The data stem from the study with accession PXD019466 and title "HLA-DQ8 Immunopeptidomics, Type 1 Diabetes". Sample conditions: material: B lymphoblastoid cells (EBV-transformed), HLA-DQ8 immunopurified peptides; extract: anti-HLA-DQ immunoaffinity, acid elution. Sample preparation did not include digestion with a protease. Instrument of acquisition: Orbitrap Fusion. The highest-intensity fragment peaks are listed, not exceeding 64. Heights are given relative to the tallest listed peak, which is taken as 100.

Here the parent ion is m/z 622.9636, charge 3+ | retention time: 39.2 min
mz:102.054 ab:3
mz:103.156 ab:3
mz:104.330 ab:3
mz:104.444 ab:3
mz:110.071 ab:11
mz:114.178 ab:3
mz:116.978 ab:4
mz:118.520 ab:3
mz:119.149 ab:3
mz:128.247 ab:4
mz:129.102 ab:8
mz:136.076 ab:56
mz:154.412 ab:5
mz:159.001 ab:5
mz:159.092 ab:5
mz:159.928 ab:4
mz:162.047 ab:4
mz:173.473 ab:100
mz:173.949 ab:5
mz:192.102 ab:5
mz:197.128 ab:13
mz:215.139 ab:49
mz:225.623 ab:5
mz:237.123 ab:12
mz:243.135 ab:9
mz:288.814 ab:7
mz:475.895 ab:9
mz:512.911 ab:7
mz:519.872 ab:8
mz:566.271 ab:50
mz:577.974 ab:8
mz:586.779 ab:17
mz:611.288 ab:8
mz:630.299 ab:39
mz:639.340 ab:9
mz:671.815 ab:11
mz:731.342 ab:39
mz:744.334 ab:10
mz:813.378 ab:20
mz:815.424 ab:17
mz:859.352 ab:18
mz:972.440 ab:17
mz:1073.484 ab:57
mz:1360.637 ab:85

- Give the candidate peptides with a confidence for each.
  EIYTTSVTLDREEHSS
Confidence: 99%

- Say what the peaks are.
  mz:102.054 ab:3 [a1]
mz:103.156 ab:3 [?]
mz:104.330 ab:3 [?]
mz:104.444 ab:3 [?]
mz:110.071 ab:11 [imm H]
mz:114.178 ab:3 [?]
mz:116.978 ab:4 [?]
mz:118.520 ab:3 [?]
mz:119.149 ab:3 [?]
mz:128.247 ab:4 [?]
mz:129.102 ab:8 [?]
mz:136.076 ab:56 [imm Y]
mz:154.412 ab:5 [?]
mz:159.001 ab:5 [?]
mz:159.092 ab:5 [?]
mz:159.928 ab:4 [?]
mz:162.047 ab:4 [?]
mz:173.473 ab:100 [?]
mz:173.949 ab:5 [?]
mz:192.102 ab:5 [?]
mz:197.128 ab:13 [?]
mz:215.139 ab:49 [a2]
mz:225.623 ab:5 [?]
mz:237.123 ab:12 [?]
mz:243.135 ab:9 [b2]
mz:288.814 ab:7 [?]
mz:475.895 ab:9 [?]
mz:512.911 ab:7 [?]
mz:519.872 ab:8 [?]
mz:566.271 ab:50 [?]
mz:577.974 ab:8 [?]
mz:586.779 ab:17 [y10++]
mz:611.288 ab:8 [?]
mz:630.299 ab:39 [y11++]
mz:639.340 ab:9 [?]
mz:671.815 ab:11 [y12-H2O++]
mz:731.342 ab:39 [y13++]
mz:744.334 ab:10 [y6]
mz:813.378 ab:20 [?]
mz:815.424 ab:17 [?]
mz:859.352 ab:18 [y7]
mz:972.440 ab:17 [y8]
mz:1073.484 ab:57 [y9]
mz:1360.637 ab:85 [y12]

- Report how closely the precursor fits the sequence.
  Compared with the calculated m/z (622.9620), the error amounts to +2.5 ppm.